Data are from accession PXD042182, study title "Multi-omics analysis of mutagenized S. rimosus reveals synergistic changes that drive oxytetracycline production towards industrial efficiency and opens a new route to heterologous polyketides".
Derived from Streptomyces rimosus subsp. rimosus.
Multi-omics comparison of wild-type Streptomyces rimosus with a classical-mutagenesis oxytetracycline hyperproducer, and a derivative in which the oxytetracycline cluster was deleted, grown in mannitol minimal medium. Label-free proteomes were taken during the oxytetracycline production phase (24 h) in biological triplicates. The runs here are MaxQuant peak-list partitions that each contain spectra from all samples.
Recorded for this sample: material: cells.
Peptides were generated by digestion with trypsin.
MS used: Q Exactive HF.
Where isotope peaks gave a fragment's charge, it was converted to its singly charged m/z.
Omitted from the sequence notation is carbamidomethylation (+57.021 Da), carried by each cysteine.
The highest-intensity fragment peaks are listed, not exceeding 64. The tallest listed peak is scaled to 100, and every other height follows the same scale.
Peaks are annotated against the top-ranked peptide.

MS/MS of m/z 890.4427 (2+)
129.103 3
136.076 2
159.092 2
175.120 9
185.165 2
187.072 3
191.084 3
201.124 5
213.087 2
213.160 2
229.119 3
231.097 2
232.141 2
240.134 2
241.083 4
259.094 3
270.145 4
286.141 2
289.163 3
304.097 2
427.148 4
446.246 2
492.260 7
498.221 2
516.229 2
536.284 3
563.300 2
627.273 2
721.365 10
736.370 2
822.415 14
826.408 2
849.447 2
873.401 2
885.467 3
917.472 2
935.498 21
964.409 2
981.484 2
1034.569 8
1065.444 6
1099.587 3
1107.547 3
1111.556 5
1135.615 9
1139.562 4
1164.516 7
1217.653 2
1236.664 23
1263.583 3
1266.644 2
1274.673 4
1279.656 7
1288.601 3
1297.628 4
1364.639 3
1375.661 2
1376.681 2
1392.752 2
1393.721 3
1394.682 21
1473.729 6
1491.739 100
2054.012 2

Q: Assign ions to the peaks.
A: 175.120 is y1 +R, 232.141 is y2 +G, 492.260 is y4 +PY, 563.300 is y5 +A, 721.365 is y7 +GT, 822.415 is y8 +T, 935.498 is y9 +L, 1034.569 is y10 +V, 1135.615 is y11 +T, 1236.664 is y12 +T, 1392.752 is y14 +GV, 259.094 is b2 +EE, 241.083 is b2-H2O, 427.148 is b4-H2O, 231.097 is a2, 270.145 is TAP internal, 286.141 is EGV internal, 136.076 is imm(Y)

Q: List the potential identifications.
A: EEEGVTTVLTGTAPYGR, probability 99%

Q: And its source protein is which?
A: DUF4245 domain-containing protein (SRIMR7_14165, A0ABY3Z173), residues 158 to 174.

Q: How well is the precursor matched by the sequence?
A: The calculated m/z equals 890.4416; accordingly, the error equals +1.2 ppm.